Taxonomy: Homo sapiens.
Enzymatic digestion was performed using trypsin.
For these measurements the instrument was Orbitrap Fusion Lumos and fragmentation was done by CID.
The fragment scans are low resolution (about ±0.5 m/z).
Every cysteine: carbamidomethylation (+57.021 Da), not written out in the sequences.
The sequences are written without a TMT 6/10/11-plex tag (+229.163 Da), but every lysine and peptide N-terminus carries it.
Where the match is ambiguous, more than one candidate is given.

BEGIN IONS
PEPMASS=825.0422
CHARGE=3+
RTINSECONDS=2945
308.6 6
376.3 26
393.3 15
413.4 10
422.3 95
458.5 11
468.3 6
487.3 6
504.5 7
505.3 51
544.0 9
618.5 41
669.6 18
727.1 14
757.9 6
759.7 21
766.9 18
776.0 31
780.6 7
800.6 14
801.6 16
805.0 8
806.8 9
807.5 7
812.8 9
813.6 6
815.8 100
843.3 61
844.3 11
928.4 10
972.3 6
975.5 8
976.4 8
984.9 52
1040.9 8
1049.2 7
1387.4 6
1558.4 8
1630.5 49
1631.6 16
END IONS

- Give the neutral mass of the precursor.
  2472.105 Da. Working: subtract the proton mass 1.00728 from the m/z, then multiply by 3.

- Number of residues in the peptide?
  It contains 16 residues.

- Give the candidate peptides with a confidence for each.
  YPQNS[Phospho]DDEENEPQIEK (prob. 98%)

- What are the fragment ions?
  376.3: y1+, 505.3: y2+, 618.5: y3+, 843.3: y5+, 422.3: y5++, 544.0: y7++, 393.3: b1+, 1387.4: b9+, 1630.5: b11+, 815.8: b11++, 984.9: b14++, 801.6: b5-H3PO4+, 766.9: b11-H3PO4++, 806.8: b11-H2O++, 928.4: b13++ or y13++, 1040.9: y15++ or b15-H2O++, 844.3: y5+ isotope, 1631.6: b11+ isotope